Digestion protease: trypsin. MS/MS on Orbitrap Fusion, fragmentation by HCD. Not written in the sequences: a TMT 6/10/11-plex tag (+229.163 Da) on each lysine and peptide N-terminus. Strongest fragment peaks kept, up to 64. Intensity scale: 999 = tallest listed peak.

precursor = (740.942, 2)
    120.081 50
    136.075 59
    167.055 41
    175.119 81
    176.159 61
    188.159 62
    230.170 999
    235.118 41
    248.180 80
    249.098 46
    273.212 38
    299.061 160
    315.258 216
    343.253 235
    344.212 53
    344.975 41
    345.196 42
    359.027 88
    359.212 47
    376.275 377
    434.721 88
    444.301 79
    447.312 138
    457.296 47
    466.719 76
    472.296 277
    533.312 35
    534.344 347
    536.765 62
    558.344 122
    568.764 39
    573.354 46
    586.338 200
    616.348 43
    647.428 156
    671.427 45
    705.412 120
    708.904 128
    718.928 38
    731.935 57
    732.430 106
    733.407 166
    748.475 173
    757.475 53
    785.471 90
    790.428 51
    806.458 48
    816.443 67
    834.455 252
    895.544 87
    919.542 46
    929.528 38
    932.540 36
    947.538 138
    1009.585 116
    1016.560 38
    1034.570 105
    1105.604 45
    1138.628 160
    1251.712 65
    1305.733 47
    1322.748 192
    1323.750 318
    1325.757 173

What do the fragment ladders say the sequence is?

The precursor appears at m/z 740.942 with charge 2+; its neutral mass is 1479.869 Da.

y series from the C-terminal end, starting value H2O + H+ (19.018):
y1 376.275: +357.257 = K(+229.16)
y2 447.312: +71.037 = A
y3 534.344: +87.032 = S
y4 647.428: +113.084 = L/I
y5 748.475: +101.047 = T
y6 895.544: +147.069 = F
y7 1009.585: +114.041 = N
y8 1138.628: +129.043 = E
From the last y ion to the whole peptide (MH+): 342.25 = L/I with the terminal +229.16

The b series is read from the N-terminus and starts from a proton (1.007):
b1 343.253: +342.246 = L/I with the terminal +229.16
b2 472.296: +129.043 = E
b3 586.338: +114.042 = N
b4 733.407: +147.069 = F
b5 834.455: +101.048 = T
b6 947.538: +113.083 = L/I
b7 1034.570: +87.032 = S
b8 1105.604: +71.034 = A
From the last b ion up to MH+ less water: 357.26 = K(+229.16)

The match is the peptide IENFTISAK. Its calculated mass is 1479.870 Da. Caveat: nothing in these steps tells L from I.

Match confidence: 0.99
Peak annotations: 120.08 immonium F, 230.17 whole tag, 315.26 a1, 343.25 b1, 376.28 y1, 444.30 a2, 447.31 y2, 472.30 b2, 534.34 y3, 558.34 a3, 586.34 b3, 647.43 y4, 705.41 a4, 731.94 precursor-H2O++, 732.43 precursor-NH3++, 733.41 b4, 748.48 y5, 806.46 a5, 816.44 b5-H2O, 834.46 b5, 895.54 y6, 919.54 a6, 929.53 b6-H2O, 947.54 b6, 1009.59 y7, 1016.56 b7-H2O, 1034.57 b7, 1105.60 b8, 1138.63 y8